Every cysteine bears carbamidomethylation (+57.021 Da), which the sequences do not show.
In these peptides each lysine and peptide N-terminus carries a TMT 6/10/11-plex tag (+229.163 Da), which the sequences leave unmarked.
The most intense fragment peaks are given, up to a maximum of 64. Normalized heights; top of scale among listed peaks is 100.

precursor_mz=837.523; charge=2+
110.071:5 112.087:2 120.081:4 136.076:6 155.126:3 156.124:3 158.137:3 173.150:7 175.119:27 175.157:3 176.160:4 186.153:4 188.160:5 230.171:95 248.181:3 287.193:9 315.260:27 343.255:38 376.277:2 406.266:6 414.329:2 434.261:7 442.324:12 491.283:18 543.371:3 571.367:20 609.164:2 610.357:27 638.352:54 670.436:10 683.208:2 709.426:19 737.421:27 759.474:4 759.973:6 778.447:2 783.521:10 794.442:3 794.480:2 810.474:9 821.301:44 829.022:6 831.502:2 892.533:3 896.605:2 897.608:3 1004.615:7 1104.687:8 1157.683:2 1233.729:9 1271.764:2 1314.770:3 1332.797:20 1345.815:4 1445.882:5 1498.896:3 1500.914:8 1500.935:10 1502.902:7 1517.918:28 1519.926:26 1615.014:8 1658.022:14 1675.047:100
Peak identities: 175.119 = y1+ +R; 778.447 = y4+ +MKD; 1004.615 = y6+ +LL; 343.255 = b1+ +I; 442.324 = b2+ +V; 571.367 = b3+ +E; 670.436 = b4+ +V; 783.521 = b5+ +L; 896.605 = b6+ +L; 1314.770 = y9-NH3+; 315.260 = a1+; 414.329 = a2+; 543.371 = a3+; 112.087 = Imm-R-NH3; 230.171 = tag ion
Hits:
- IVEVLLMKDR [99%]
Elemental formula: C70[13C]8H138N16[15N]2O19S
Calculated mass: 1673.0315 Da
Explained intensity: 32%
Backbone bonds with an ion: 7 of 9
Precursor neutral mass: 1673.031 Da
Order not fixed by the main ion series: M7-D9

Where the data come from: The sample was prepared from Homo sapiens. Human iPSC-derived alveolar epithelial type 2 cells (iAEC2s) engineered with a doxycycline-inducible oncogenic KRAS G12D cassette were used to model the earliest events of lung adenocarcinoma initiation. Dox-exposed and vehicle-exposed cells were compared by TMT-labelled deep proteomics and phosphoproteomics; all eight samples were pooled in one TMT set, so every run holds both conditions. Sample conditions: strain: iPSC line with NKX2-1 GFP and SFTPC tdTomato reporters; material: iPSC-derived alveolar epithelial type 2 cells; genotype: doxycycline-inducible KRAS G12D in AAVS1; extract: whole proteome; tmt mix: doxycycline vs vehicle. Peptides were generated by digestion with trypsin. The mass spectrometer used for acquisition was Q Exactive HF-X. Charge deconvolution was applied to those fragments whose charge was readable.